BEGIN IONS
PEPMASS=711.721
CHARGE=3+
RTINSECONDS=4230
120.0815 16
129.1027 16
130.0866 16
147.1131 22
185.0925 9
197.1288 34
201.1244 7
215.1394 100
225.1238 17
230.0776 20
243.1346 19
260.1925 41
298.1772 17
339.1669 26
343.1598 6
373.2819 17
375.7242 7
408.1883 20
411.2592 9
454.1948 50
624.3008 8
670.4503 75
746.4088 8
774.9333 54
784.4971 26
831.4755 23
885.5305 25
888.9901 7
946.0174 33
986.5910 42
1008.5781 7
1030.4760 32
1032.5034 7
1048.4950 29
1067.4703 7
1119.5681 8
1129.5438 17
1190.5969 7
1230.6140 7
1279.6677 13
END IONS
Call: ELNDLGLVDGVTTNPSLILK with a sodium ion in place of a proton (+21.982 Da); the site is not settled
Probability correct: 0.90
Protein: Probable transaldolase (tal, Q57B82)
Location: 15-34
Organism: Brucella abortus
Peak assignments: 129.1027 (y1-H2O), 130.0866 (y1-NH3), 147.1131 (y1), 185.0925 (int(PS)), 201.1244 (int(VT)), 215.1394 (a2), 225.1238 (b2-H2O), 230.0776 (int(ND)), 243.1346 (b2), 298.1772 (int(PSL)), 339.1669 (b3-H2O), 343.1598 (int(LND)), 373.2819 (y3), 411.2592 (int(PSLI)), 454.1948 (b4-H2O), 624.3008 (b6-H2O), 670.4503 (y6), 774.9333 (y15++), 784.4971 (y7), 831.4755 (y16++), 885.5305 (y8), 888.9901 (y17++), 946.0174 (y18++), 986.5910 (y9), 1030.4760 (b10-H2O), 1048.4950 (b10), 1129.5438 (b11-H2O), 1230.6140 (b12-H2O)

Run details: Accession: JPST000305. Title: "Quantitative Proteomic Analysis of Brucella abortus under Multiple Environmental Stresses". Source organism: Brucella abortus. Protease: trypsin. Instrument: Q Exactive.